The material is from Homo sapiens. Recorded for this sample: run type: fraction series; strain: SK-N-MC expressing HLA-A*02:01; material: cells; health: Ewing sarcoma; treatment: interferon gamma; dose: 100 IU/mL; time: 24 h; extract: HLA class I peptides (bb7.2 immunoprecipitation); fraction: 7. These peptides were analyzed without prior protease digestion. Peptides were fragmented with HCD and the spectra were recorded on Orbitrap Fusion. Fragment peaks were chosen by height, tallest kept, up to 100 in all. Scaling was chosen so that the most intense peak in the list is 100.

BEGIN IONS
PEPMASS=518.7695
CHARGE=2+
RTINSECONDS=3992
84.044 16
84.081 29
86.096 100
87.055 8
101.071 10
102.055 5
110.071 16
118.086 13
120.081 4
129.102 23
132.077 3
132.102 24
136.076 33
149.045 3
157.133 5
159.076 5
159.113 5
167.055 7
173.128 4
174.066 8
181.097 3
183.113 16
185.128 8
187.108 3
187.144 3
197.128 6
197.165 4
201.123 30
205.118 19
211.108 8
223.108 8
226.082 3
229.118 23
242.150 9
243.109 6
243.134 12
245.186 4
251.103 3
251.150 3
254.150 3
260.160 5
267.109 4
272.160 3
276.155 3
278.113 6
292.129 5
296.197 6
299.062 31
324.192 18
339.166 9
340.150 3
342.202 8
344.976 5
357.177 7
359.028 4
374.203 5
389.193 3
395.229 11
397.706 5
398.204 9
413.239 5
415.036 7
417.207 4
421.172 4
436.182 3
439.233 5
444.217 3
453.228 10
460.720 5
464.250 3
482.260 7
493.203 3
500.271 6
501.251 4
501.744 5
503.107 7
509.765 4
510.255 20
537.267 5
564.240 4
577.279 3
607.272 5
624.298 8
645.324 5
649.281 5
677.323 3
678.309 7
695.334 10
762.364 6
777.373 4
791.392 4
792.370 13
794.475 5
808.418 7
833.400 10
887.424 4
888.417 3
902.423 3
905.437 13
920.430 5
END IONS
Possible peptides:
1. EVIASYNQL	0.99
Chemical formula: C46H73N11O16
Monoisotopic mass: 1035.5237 Da
Error: +0.7 ppm
Share of listed intensity explained: 57%
Bonds covered: 7 of 8
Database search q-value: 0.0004
Protein: Pappalysin-1 (PAPPA, Q13219)
Protein positions: 336-344
Measured neutral mass: 1035.524 Da
Peaks accounted for: 84.044 [imm E-H2O]; 86.096 [imm L/I]; 87.055 [imm N]; 101.071 [imm Q]; 102.055 [a1+]; 132.102 [y1+]; 136.076 [imm Y]; 157.133 [internal IA-CO]; 159.076 [internal AS]; 185.128 [internal IA]; 201.123 [a2+]; 211.108 [b2-H2O+]; 223.108 [internal SY-CO]; 229.118 [b2+]; 242.150 [y2-H2O+]; 243.109 [internal NQ]; 243.134 [y2-NH3+]; 251.103 [internal SY]; 254.150 [internal IAS-H2O]; 260.160 [y2+]; 272.160 [internal IAS]; 278.113 [internal YN]; 324.192 [b3-H2O+]; 342.202 [b3+]; 357.177 [y3-NH3+]; 374.203 [y3+]; 395.229 [b4-H2O+]; 413.239 [b4+]; 436.182 [internal ASYN]; 482.260 [b5-H2O+]; 493.203 [internal SYNQ]; 500.271 [b5+]; 509.765 [parent-H2O++]; 510.255 [parent-NH3++]; 537.267 [y4+]; 607.272 [y5-NH3+]; 624.298 [y5+]; 645.324 [b6-H2O+]; 677.323 [y6-H2O+]; 678.309 [y6-NH3+]; 695.334 [y6+]; 777.373 [b7+]; 791.392 [y7-NH3+]; 808.418 [y7+]; 887.424 [b8-H2O+]; 888.417 [b8-NH3+]; 905.437 [b8+]